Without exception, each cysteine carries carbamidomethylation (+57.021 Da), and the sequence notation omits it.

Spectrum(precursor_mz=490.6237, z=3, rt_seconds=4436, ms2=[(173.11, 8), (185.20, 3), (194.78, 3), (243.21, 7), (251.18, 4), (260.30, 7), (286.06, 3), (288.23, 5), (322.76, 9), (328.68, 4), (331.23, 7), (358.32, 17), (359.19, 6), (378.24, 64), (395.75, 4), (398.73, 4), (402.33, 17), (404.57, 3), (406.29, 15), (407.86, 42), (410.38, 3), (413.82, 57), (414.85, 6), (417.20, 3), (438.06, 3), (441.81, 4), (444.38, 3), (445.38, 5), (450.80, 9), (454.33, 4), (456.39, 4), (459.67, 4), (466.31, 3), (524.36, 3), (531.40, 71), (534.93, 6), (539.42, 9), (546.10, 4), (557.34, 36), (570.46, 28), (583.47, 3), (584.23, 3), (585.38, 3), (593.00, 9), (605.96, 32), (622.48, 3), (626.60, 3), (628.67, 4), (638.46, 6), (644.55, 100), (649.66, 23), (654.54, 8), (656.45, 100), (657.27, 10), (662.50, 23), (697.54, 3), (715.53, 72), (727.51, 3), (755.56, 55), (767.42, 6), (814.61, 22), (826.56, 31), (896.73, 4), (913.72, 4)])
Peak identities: no ion series assigned
Call: no confident match
Neutral mass: 1468.849 Da

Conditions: Digestion: trypsin. Expect fragment mass errors of up to 0.5 m/z.